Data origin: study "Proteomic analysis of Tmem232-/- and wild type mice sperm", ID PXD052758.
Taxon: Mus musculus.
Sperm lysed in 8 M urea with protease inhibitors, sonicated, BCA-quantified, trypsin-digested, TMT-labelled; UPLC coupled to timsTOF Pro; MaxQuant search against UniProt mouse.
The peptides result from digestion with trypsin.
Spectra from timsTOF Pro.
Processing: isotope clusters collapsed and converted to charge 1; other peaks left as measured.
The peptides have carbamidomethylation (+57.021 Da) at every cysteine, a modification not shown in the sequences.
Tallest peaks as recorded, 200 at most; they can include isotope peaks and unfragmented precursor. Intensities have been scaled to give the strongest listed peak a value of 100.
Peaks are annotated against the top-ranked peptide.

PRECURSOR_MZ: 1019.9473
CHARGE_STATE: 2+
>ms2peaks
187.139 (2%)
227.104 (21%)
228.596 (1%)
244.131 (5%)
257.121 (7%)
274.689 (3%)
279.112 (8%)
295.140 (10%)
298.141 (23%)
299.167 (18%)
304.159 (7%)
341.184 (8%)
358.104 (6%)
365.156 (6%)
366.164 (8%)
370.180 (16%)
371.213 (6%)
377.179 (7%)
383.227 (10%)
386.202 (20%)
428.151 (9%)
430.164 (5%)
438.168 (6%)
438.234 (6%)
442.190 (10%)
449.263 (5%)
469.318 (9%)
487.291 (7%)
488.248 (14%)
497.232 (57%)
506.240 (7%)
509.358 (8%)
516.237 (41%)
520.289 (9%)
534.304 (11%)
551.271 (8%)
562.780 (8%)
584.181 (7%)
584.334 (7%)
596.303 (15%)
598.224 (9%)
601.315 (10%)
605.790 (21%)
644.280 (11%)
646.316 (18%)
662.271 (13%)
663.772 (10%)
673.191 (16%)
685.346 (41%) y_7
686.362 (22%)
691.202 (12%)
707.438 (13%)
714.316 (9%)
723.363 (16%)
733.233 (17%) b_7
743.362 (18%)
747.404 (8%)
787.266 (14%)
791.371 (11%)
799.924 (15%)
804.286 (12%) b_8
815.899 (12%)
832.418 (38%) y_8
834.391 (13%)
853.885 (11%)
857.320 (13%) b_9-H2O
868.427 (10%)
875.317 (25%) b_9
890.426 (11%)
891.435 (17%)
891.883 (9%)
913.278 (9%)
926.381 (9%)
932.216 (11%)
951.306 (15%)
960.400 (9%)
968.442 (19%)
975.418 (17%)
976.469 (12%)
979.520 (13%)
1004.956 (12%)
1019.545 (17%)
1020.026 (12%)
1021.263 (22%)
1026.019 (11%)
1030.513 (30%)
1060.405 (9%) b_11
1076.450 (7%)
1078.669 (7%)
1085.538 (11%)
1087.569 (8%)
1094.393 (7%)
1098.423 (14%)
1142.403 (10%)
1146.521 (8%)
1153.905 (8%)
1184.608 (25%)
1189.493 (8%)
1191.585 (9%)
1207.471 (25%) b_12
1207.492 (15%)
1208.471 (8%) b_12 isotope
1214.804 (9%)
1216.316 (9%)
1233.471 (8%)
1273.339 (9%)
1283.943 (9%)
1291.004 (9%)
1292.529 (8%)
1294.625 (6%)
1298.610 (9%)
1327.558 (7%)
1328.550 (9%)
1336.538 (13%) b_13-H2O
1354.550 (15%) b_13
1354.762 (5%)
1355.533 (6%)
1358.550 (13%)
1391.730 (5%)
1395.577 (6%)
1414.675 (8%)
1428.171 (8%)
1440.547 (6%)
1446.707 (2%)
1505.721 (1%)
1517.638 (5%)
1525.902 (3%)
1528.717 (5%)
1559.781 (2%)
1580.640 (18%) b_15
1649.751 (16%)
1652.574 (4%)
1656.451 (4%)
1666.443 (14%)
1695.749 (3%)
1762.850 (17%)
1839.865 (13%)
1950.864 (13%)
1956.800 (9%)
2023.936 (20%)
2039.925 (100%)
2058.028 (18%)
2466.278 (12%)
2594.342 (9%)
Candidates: {"LCGGDDDAAGQFFPEAAQVA": "90%"}
PTMs: only the fixed ones
Precursor mass error: +3.1 ppm
Share of listed intensity explained: 13%
Cleavages seen: 7 of 19
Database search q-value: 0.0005
Measured neutral mass: 2037.880 Da
Specificity: one end was not made by the enzyme
Residues the ladder does not order: L1-D7, G10-Q11, P14-E15, A16-A20